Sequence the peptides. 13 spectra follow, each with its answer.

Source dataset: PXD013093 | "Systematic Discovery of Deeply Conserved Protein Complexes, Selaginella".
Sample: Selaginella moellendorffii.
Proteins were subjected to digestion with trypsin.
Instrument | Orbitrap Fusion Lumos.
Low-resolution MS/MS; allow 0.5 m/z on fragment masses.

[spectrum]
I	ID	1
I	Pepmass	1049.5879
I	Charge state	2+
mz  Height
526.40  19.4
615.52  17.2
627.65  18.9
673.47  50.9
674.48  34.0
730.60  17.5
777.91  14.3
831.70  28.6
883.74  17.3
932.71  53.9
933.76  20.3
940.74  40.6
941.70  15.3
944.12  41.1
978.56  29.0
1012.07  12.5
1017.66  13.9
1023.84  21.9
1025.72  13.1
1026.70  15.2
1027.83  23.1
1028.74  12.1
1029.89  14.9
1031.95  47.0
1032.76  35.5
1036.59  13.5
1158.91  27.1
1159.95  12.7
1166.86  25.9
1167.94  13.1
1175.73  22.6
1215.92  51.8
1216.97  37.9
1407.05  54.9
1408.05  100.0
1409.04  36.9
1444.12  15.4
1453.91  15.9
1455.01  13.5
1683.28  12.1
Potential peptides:
- IDIIAEDLGIITTDVVELR (0.90)
Molecular formula: C93H160N22O32; Share of listed intensity explained: 42%; Residues the ladder does not order: I1-A5, D7-L8, V15-R19
Fragment matches: 932.71 y8, 1215.92 y11, 940.74 b9, 1216.97 y11 13C, 831.70 y7, 1158.91 y10, 1166.86 b11, 1027.83 y9-H2O, 933.76 y8 13C, 526.40 b5, 627.65 a6, 730.60 y6, 883.74 b8, 615.52 y5, 1444.12 y13, 941.70 b9 13C, 1167.94 b11 13C, 1159.95 y10 13C

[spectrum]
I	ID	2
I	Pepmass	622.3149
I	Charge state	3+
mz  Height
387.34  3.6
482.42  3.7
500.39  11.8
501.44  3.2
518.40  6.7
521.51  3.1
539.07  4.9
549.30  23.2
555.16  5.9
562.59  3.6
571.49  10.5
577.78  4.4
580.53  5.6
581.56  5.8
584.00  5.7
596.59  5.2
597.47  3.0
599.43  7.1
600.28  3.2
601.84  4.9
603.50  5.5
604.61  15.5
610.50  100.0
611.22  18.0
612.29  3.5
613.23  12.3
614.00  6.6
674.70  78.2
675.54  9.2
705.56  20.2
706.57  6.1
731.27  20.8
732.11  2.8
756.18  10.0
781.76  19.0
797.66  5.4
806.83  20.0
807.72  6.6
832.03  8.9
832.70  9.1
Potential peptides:
- DSTTIVGDGSTQEAVTKR (0.90)
Molecular formula: C75H129N23O32; Share of listed intensity explained: 25%; Residues the ladder does not order: D1-S2, T3-I5, V6-R18
Fragment matches: 674.70 y13++, 731.27 b15++ or y14++, 781.76 y15++ or b16++, 832.03 y16++

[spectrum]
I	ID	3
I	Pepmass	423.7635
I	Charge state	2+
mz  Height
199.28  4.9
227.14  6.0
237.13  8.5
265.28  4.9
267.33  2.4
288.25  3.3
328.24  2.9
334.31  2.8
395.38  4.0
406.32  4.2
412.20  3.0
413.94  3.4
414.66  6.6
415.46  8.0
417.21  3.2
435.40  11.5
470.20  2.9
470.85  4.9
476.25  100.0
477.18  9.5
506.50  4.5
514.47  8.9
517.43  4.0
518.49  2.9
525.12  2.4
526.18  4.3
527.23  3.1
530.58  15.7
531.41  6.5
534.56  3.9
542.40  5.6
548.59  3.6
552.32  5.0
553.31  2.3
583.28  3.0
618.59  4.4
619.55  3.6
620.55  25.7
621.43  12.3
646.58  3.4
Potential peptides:
- LLNAFLR (0.95)
Molecular formula: C40H67N11O9; Share of listed intensity explained: 22%; Residues the ladder does not order: L6-R7
Fragment matches: 620.55 y5, 621.43 y5 13C, 435.40 y3, 542.40 b5-NH3, 199.28 a2, 506.50 y4, 395.38 b4-NH3, 288.25 y2

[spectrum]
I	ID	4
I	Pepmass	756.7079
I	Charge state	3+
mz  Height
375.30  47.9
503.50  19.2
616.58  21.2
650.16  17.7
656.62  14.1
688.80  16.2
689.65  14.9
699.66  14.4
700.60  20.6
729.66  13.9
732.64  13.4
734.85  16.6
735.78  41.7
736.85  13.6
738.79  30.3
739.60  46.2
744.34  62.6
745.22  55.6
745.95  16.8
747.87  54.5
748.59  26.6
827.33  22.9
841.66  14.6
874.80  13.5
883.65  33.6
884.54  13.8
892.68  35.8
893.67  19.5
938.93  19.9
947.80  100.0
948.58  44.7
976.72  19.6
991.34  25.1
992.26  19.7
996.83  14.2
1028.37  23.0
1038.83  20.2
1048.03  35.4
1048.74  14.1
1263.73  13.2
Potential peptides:
- KVEEVDYIDDGLEM(+15.99)LQSLR (0.90)
Molecular formula: C97H158N24O36S; Share of listed intensity explained: 38%; Residues the ladder does not order: K1-D6, Y7-I8, D9-G11, E13-M14, L18-R19
Fragment matches: 947.80 b16++, 375.30 y3, 892.68 y7, 883.65 b15++, 991.34 b17++, 827.33 b14++, 616.58 y5, 700.60 b6, 1038.83 b18-H2O++, 976.72 b8, 893.67 y7 13C, 503.50 y4, 874.80 b15-H2O++, 1263.73 b11

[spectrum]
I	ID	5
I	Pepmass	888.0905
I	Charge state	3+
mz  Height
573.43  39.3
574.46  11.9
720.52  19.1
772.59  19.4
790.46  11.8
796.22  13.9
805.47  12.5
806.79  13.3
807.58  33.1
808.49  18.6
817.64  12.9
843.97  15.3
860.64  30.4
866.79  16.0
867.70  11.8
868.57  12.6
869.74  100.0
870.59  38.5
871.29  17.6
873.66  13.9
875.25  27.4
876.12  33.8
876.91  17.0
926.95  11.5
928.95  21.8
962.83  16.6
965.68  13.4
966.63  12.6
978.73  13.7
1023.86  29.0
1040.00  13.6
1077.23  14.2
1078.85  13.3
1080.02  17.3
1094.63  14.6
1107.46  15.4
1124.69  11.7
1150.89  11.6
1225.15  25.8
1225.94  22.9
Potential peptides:
- VNPWNIEAVAEAMIM(+15.99)AVSM(+15.99)PEAEK (0.85)
Molecular formula: C115H184N28O38S3; Share of listed intensity explained: 29%; Protein match: alpha,alpha-trehalose-phosphate synthase (UDP-forming) (TPS4, D8T0H9); Species: Selaginella moellendorffii; Residues the ladder does not order: V1-N2, P3-V9, E11-I14, M15-V17, S18-M19, P20-K24
Fragment matches: 573.43 y5, 807.58 y7, 1023.86 b9, 1225.15 y22++, 928.95 b17++, 720.52 y6 or y13++, 808.49 y7 13C, 1094.63 b10, 574.46 y5 13C, 790.46 y7-NH3, 1124.69 y10

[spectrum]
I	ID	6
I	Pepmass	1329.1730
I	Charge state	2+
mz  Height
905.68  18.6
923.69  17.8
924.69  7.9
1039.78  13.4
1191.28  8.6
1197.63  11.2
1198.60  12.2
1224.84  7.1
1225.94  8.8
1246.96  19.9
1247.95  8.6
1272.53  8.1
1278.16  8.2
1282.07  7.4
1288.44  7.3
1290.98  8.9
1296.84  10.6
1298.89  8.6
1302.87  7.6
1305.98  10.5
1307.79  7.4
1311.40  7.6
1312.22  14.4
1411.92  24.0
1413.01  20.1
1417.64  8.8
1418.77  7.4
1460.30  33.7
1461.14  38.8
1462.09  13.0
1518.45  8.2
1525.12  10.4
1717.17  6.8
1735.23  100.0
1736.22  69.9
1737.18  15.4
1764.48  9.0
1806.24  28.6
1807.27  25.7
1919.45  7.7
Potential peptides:
- TPYVDYLAPLIADADTGFGGTTATVK (0.90)
Molecular formula: C121H185N27O40; Share of listed intensity explained: 58%; Residues the ladder does not order: T1-Y6, P9-L10, A12-D13, A14-D15, T16-K26
Fragment matches: 1735.23 y18, 1736.22 y18 13C, 1806.24 y19, 1807.27 y19 13C, 1411.92 y15, 1413.01 y15 13C, 1246.96 b11, 905.68 b8-H2O, 923.69 b8, 1039.78 y11, 1525.12 y16, 1225.94 y13, 1247.95 b11 13C, 924.69 b8 13C, 1919.45 y20, 1717.17 y18-H2O

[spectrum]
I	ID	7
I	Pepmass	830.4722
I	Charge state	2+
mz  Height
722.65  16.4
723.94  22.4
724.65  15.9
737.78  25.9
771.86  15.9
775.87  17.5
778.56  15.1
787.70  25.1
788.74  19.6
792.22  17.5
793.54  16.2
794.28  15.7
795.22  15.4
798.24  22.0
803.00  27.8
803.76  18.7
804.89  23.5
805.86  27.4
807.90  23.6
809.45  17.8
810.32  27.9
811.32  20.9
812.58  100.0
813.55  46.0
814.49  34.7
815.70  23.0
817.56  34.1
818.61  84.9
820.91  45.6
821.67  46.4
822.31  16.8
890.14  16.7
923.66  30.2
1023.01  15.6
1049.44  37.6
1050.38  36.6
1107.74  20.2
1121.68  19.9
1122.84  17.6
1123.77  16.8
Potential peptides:
- KPTLLAIGVEGGFETK (0.90)
Molecular formula: C76H126N18O23; Share of listed intensity explained: 11%; Residues the ladder does not order: K1-L5, A6-I7, G8-K16
Fragment matches: 821.67 parent-H2O++, 923.66 y9, 737.78 b7, 1107.74 y11

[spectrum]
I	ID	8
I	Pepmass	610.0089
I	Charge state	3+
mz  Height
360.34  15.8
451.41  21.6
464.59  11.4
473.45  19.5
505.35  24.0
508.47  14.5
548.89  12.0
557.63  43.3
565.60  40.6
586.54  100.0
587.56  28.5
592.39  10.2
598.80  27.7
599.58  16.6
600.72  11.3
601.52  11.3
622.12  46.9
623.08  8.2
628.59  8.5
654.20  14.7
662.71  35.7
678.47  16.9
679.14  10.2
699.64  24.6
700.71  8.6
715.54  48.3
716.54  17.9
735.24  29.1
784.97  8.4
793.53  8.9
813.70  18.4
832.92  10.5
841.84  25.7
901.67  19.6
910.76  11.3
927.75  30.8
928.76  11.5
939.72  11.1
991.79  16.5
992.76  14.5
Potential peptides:
- NKFDPLWNNIILGGVK (0.99)
Molecular formula: C86H134N22O22; Share of listed intensity explained: 77%; Residues the ladder does not order: N1-K2, F3-D4, P5-L6, G13-V15
Fragment matches: 586.54 y6, 715.54 b6, 622.12 b10++, 557.63 y10++, 565.60 b9++, 662.71 y12++, 927.75 y9, 735.24 b12++, 587.56 y6 13C, 841.84 b15++, 699.64 y7, 505.35 b4, 451.41 b7++, 901.67 b7, 473.45 y5, 813.70 y8, 716.54 b6 13C, 678.47 b11++, 360.34 y4, 508.47 b8++, 928.76 y9 13C, 464.59 y9++, 793.53 y14++, 700.71 y7 13C

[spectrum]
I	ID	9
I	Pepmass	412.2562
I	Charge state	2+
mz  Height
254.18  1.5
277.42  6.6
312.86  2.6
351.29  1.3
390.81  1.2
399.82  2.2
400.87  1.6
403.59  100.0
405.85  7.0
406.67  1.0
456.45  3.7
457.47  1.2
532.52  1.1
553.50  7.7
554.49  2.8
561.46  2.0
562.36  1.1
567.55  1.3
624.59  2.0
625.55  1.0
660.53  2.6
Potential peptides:
- QAAPPIVK (0.90)
Molecular formula: C38H66N10O10; Share of listed intensity explained: 86%; Protein match: MI domain-containing protein (SELMODRAFT_437322, D8QQ64); Species: Selaginella moellendorffii; Residues the ladder does not order: Q1-A2, P5-K8
Fragment matches: 403.59 parent-H2O++, 553.50 y5, 277.42 y5++, 456.45 y4, 554.49 y5 13C, 660.53 b7-NH3, 312.86 y6++, 624.59 y6, 457.47 y4 13C, 625.55 y6 13C

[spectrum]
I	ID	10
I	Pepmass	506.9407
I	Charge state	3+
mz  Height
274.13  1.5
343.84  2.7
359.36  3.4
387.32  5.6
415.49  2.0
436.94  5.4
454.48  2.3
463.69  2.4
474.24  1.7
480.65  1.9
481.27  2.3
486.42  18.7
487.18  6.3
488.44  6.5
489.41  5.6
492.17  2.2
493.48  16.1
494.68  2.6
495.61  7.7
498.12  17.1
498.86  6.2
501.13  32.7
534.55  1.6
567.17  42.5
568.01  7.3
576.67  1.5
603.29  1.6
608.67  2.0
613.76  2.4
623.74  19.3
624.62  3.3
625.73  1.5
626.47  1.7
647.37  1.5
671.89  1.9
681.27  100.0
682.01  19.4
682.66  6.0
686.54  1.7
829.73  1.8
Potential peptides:
- GTDIFISVFNLHR (0.99)
Molecular formula: C70H107N19O19; Share of listed intensity explained: 61%; Residues the ladder does not order: G1-T2, S7-V8, F9-R13
Fragment matches: 681.27 y11++, 567.17 y9++, 501.13 parent-H2O+++, 623.74 y10++, 493.48 y8++, 387.32 b4, 436.94 y7++, 343.84 y5++, 647.37 b6

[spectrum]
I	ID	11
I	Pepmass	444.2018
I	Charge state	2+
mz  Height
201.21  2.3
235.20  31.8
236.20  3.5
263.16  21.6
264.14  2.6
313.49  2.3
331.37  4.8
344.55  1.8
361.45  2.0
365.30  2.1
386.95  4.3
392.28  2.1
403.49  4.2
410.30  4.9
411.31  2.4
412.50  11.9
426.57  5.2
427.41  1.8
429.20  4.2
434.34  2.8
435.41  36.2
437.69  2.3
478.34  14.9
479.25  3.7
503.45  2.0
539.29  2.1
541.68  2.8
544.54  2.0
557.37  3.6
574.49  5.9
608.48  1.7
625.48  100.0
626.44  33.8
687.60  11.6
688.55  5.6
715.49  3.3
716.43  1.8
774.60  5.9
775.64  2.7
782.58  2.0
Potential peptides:
- DFFM(+15.99)SPK (0.98)
Molecular formula: C41H58N8O12S; Share of listed intensity explained: 73%; Protein match: ATP-dependent Clp protease proteolytic subunit (SELMODRAFT_57153, D8QXZ9); Species: Selaginella moellendorffii; Residues the ladder does not order: S5-K7
Fragment matches: 625.48 y5, 435.41 parent-H2O++, 626.44 y5 13C, 235.20 a2, 263.16 b2, 478.34 y4, 410.30 b3, 331.37 y3, 386.95 y6++, 479.25 y4 13C, 557.37 b4, 539.29 b4-H2O, 392.28 b3-H2O

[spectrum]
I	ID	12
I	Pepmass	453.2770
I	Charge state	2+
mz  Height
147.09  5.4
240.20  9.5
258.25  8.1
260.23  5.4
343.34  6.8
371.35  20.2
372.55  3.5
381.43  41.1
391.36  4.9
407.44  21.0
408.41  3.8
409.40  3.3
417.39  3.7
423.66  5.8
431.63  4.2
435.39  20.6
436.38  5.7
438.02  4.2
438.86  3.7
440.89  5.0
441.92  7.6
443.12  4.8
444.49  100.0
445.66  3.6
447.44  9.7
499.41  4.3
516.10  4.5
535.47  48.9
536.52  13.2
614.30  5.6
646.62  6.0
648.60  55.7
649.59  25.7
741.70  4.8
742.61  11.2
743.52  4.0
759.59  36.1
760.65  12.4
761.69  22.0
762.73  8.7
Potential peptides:
- GSLLQFLK (0.99)
Molecular formula: C43H72N10O11; Share of listed intensity explained: 82%; Residues the ladder does not order: G1-S2
Fragment matches: 444.49 parent-H2O++, 648.60 y5, 535.47 y4, 381.43 y6++, 759.59 b7, 649.59 y5 13C, 761.69 y6, 407.44 y3, 371.35 b4, 536.52 y4 13C, 760.65 b7 13C, 742.61 b7-NH3, 240.20 b3-H2O, 762.73 y6 13C, 258.25 b3, 343.34 a4, 646.62 b6, 260.23 y2, 741.70 b7-H2O, 499.41 b5, 743.52 b7-NH3 13C, 408.41 y3 13C, 372.55 b4 13C

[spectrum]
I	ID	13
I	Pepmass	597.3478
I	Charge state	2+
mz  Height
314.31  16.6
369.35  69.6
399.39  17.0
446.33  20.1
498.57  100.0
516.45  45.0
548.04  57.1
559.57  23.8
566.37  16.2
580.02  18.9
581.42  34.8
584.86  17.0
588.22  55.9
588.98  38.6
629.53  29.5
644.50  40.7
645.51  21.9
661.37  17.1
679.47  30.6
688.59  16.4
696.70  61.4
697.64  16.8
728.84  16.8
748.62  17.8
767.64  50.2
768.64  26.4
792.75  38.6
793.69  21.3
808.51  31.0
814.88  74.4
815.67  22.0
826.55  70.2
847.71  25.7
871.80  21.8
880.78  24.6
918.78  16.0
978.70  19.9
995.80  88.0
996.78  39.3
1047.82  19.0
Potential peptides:
- VVDLAHLVAEK (0.99)
Molecular formula: C54H92N14O16; Share of listed intensity explained: 50%; Protein match: Glyceraldehyde-3-phosphate dehydrogenase (SELMODRAFT_271457, D8SCB0); Species: Selaginella moellendorffii; Residues the ladder does not order: none
Fragment matches: 498.57 b5 or y9++, 995.80 y9, 696.70 y6, 548.04 y10++, 588.22 parent-H2O++, 767.64 y7, 996.78 y9 13C, 768.64 y7 13C, 847.71 b8, 880.78 y8, 559.57 y5, 446.33 y4, 978.70 y9-NH3, 1047.82 b10, 748.62 b7, 399.39 a4, 697.64 y6 13C, 314.31 b3, 918.78 b9